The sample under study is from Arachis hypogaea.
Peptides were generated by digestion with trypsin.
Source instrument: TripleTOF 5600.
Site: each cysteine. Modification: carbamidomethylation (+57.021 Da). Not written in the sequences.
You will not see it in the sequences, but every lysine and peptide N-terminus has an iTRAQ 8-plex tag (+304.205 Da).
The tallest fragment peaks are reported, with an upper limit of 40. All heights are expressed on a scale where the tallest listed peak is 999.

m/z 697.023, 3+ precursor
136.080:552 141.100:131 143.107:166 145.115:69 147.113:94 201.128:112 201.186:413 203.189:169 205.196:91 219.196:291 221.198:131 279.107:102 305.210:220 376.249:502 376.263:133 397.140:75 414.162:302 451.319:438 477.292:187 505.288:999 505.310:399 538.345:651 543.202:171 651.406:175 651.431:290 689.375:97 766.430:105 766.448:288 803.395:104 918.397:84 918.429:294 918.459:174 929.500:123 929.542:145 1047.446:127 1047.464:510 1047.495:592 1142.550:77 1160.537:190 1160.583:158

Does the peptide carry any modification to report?
None.

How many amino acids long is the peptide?
Its length is 13 residues.

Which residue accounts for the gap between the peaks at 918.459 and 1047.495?
That is a gap of 129.036, so it matches glutamate (E) (residue mass 129.043).

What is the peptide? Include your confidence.
AEPSNDELYDLSK
How sure: near certain

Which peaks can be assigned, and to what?
305.210 intact tag; 376.249 b1; 414.162 internal-PSND; 451.319 y1; 477.292 a2; 505.288 b2; 538.345 y2; 543.202 internal-PSNDE; 651.431 y3; 689.375 b4; 766.448 y4; 918.459 b6; 929.542 y5; 1047.495 b7; 1142.550 b8-18; 1160.583 b8

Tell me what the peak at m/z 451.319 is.
The peak at m/z 451.319 is y1: the last residue (K), charge 1+.

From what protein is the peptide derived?
EndoU domain-containing protein (Ahy_A01g003060, A0A445ESH5), residues 172 to 184 (shared; other genes: 1).

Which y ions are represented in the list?
y1, y2, y3, y4 and y5.

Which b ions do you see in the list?
b1, b2, b4, b6, b7 and b8.